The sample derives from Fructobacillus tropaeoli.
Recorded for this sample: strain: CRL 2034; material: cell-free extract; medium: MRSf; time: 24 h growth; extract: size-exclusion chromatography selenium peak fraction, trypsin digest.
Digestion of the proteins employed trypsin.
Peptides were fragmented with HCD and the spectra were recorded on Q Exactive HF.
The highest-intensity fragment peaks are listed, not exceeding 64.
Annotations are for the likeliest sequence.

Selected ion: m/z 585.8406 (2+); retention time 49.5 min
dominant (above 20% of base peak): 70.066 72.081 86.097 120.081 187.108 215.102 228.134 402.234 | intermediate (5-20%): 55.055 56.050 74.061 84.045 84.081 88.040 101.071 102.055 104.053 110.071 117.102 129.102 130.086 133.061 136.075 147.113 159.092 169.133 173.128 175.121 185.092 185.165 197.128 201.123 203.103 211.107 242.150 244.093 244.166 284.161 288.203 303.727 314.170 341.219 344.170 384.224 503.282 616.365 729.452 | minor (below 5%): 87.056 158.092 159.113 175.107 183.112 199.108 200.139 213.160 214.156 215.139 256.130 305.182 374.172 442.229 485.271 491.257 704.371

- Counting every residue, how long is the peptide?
  11 residues long.

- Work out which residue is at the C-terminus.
  Lysine, symbol K.

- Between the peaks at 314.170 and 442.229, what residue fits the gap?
  For a gap of 128.059, the match is glutamine (Q), with residue mass 128.059.

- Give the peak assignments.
  147.113 [y1]; 305.182 [y3]; 402.234 [y4]; 503.282 [y5]; 616.365 [y6]; 729.452 [y7]; 215.102 [b2]; 314.170 [b3]; 442.229 [b4]; 129.102 [y1-H2O]; 130.086 [y1-NH3]; 384.224 [y4-H2O]; 485.271 [y5-H2O]; 88.040 [a1]; 187.108 [a2]; 197.128 [int(IT-H2O)]; 199.108 [int(TP)]; 200.139 [int(VQ-CO)]; 214.156 [int(QL-CO)]; 215.139 [int(IT)]; 228.134 [int(VQ)]; 242.150 [int(QL)]; 256.130 [int(TPG)]; 341.219 [int(VQL)]; 70.066 [P immonium]; 72.081 [V immonium]; 74.061 [T immonium]; 84.045 [Q-NH3 immonium]; 84.081 [K-NH3 immonium]; 86.097 [L/I immonium]; 101.071 [Q immonium]

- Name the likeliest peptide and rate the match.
  1. DVVQLITPGTK (prob. 0.99)

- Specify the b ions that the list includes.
  b2, b3 and b4.

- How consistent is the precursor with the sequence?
  The error is +0.9 ppm relative to the theoretical m/z of 585.8401.

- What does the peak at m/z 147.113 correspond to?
  The peak at m/z 147.113 is y1: the last residue (K), charge 1+.